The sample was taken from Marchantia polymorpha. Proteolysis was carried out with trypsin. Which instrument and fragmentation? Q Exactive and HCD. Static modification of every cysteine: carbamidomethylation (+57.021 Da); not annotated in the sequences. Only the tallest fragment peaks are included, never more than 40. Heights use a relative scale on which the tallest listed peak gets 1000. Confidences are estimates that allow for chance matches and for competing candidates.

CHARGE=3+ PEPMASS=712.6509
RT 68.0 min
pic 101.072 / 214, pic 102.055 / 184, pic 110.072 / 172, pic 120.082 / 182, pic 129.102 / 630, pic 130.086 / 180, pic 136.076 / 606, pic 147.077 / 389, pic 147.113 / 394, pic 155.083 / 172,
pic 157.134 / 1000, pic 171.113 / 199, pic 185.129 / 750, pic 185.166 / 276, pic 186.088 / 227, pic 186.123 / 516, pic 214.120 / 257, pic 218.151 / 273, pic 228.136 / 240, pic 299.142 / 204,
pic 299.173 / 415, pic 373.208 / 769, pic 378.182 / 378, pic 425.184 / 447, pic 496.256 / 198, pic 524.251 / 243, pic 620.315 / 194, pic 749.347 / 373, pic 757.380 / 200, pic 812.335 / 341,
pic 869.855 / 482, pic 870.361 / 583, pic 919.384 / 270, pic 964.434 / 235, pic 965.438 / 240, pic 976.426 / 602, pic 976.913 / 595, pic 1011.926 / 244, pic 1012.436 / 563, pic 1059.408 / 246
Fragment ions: 147.113 [y1 +K]; 218.151 [y2 +A]; 378.182 [y3 +C]; 620.315 [y5 +EL]; 749.347 [y6 +E]; 964.434 [y8 +SQ]; 869.855 [y14²⁺]; 919.384 [y15²⁺ +V]; 976.426 [y16²⁺ +N]; 1011.926 [y17²⁺ +A]; 185.129 [b2 +IA]; 299.173 [b3 +N]; 1059.408 [b9]; 129.102 [y1-H2O]; 130.086 [y1-NH3]; 157.134 [a2]; 186.088 [internal-AN]; 186.123 [internal-NV-CO]; 214.120 [internal-NV]; 228.136 [internal-NL]; 101.072 [imm Q]; 102.055 [imm E]; 136.076 [imm Y]; 870.361 [y14²⁺ M+1]; 965.438 [y8 M+1]; 1012.436 [y17²⁺ M+1]
Possible peptides:
#1 IANVDCSYNLSQEELCAK and a sodium ion in place of a proton (+21.982 Da), position not fixed by the fragments (good, 90%)
From protein: D-3-phosphoglycerate dehydrogenase (AXG93_1333s1150, A0A176WQX5); Protein's organism: Marchantia polymorpha; Neutral mass: 2134.931 Da